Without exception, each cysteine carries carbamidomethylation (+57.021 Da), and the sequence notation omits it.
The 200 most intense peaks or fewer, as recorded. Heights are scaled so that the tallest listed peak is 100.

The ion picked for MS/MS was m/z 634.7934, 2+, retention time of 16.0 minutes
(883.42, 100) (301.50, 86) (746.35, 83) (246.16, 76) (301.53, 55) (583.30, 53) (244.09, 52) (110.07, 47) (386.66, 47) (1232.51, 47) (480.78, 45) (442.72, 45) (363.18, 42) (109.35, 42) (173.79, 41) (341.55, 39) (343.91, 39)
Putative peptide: DQAAHYAHEAR, 99%
Chemical formula: C53H77N19O18 | Monoisotopic mass: 1267.5694 Da | Precursor mass error: +2.2 ppm | Explained intensity: 44% | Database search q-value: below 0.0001 | Species: Streptomyces peucetius | Order taken from the database: D1-Q2, A7-E9, A10-R11
Interpreted peaks: 110.07 is H immonium; 244.09 is b2; 246.16 is y2; 583.30 is y5; 746.35 is y6; 883.42 is y7

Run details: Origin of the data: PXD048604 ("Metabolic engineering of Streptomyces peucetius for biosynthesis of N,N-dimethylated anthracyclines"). Origin (species): Streptomyces peucetius subsp. caesius. The peptides come from proteins digested with trypsin. Spectra from Q Exactive HF, fragmentation method HCD.